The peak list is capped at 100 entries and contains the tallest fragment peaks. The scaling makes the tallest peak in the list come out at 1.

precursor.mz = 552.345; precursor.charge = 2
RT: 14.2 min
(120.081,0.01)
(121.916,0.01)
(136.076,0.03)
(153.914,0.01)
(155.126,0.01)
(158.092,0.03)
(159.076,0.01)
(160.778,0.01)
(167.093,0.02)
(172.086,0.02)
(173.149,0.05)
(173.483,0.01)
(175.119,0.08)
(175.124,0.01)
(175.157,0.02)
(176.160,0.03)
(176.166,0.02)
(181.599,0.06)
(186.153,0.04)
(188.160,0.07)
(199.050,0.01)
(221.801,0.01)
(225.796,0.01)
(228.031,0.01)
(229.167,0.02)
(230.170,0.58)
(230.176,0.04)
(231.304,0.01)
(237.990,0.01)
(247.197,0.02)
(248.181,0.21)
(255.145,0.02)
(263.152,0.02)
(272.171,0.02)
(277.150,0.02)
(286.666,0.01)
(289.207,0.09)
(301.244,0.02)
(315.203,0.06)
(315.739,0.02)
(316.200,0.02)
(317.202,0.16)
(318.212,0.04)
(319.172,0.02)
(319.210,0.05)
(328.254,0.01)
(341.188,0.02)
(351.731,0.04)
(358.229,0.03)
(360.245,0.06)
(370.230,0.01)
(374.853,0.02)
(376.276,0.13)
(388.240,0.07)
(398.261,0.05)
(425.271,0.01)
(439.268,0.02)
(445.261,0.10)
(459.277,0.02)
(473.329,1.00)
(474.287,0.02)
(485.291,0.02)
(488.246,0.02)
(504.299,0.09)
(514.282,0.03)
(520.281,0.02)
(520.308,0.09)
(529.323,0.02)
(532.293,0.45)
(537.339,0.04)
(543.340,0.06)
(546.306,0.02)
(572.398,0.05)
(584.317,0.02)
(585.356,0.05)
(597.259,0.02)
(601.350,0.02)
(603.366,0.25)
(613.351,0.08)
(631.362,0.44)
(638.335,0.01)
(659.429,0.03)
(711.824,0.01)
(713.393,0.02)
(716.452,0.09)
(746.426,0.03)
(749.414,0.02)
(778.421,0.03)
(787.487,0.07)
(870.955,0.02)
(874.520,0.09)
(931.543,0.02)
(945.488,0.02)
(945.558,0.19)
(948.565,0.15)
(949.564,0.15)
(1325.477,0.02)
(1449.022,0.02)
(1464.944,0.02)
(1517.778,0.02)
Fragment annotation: 376.276 y1; 473.329 y2; 572.398 y3; 659.429 y4; 716.452 y5; 787.487 y6; 317.202 b1; 388.240 b2; 445.261 b3; 532.293 b4; 631.362 b5; 370.230 b2-H2O; 514.282 b4-H2O; 613.351 b5-H2O; 289.207 a1; 360.245 a2; 504.299 a4; 603.366 a5; 543.340 p-H2O²⁺; 230.170 cleaved tag
Interpretation: [+229.1629]-SAGSVPK[+229.1629]
Estimated confidence: 99%
Mods: a TMT 6/10/11-plex tag on the N-terminus and a TMT 6/10/11-plex tag on K7; Elemental formula: C43[13C]8H88N10[15N]2O14; Monoisotopic mass: 1102.6752 Da; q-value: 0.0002; Measured neutral mass: 1102.675 Da

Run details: Sample: Rattus norvegicus. Sample details: material: whole brain. The enzyme used for digestion was trypsin. Spectra from Orbitrap Fusion, fragmentation method HCD.